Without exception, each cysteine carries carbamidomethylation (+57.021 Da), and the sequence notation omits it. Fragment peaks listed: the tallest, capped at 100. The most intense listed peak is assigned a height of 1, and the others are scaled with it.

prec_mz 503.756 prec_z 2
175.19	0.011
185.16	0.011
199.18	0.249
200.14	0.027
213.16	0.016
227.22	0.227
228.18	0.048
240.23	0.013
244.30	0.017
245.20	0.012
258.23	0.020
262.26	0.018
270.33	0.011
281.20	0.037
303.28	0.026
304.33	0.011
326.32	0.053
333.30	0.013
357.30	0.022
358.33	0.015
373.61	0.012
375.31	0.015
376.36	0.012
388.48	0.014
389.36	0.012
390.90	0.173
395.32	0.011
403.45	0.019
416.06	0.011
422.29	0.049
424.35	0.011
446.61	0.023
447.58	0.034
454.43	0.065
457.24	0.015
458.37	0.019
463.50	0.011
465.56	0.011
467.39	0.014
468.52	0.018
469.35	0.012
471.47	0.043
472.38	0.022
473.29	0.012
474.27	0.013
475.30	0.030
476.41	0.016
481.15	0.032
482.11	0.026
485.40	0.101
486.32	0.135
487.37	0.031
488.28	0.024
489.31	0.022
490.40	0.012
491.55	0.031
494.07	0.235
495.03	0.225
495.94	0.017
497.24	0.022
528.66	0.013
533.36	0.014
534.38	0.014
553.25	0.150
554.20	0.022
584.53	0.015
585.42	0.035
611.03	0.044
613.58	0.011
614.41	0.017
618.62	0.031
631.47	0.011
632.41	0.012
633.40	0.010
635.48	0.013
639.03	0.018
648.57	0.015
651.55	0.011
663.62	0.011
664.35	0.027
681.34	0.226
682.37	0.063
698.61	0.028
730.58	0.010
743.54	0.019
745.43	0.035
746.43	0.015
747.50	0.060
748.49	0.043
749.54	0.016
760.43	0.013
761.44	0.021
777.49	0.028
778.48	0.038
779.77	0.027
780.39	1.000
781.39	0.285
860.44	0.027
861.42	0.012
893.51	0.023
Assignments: 422.29 = y(3), 553.25 = y(4), 681.34 = y(5), 780.39 = y(6), 390.90 = y(6)++, 893.51 = y(7), 227.22 = b(2), 326.32 = b(3), 454.43 = b(4), 585.42 = b(5), 745.43 = b(6), 860.44 = b(7), 664.35 = y(5)-NH3, 199.18 = a(2), 554.20 = y(4) isotope, 682.37 = y(5) isotope, 746.43 = b(6) isotope, 781.39 = y(6) isotope, 861.42 = b(7) isotope
Candidate sequences:
* LIVQMCDK 0.99
Modifications: only the fixed ones
Formula: C42H75N11O13S2
Observed mass: 1005.497 Da
Order not shown by the fragments: none

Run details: Origin (species): Magallana gigas. Recorded for this sample: material: gill mitochondria; extract: phosphoprotein-enriched mitochondrial proteins. Protein cleavage by trypsin. Low-resolution MS/MS; allow 0.5 m/z on fragment masses.